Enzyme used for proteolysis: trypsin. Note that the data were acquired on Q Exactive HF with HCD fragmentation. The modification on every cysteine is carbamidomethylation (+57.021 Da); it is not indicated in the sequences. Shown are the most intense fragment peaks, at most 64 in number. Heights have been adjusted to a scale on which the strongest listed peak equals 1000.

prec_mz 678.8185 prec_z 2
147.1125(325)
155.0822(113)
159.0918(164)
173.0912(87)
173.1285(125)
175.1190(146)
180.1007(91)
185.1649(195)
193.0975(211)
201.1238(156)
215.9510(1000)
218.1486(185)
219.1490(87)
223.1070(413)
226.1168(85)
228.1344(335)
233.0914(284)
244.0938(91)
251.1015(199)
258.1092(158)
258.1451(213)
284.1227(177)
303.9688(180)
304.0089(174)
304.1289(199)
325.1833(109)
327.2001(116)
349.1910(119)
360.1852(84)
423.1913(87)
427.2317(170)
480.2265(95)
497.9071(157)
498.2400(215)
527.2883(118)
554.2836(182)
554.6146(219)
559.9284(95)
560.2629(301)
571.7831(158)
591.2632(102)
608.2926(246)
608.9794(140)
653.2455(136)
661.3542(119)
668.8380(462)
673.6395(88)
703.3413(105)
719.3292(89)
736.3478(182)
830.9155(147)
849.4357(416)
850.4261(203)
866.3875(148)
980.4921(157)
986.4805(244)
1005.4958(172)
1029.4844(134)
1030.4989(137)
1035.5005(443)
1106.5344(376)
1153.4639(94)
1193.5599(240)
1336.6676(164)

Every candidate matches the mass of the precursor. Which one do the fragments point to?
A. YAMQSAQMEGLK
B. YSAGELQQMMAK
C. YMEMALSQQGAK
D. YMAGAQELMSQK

Option B: YSAGELQQMMAK. Matched b and y ions by option: 2 for A, 11 for B, 3 for C and 2 for D.

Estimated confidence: 99%
Annotated peaks:
147.1125: y1
218.1486: y2
349.1910: y3
480.2265: y4
608.2926: y5
736.3478: y6
849.4357: y7
1035.5005: y9
1106.5344: y10
1193.5599: y11
251.1015: b2
201.1238: y2-17
591.2632: y5-17
719.3292: y6-17
233.0914: b2-18
304.1289: b3-18
223.1070: a2
258.1092: internal-AGE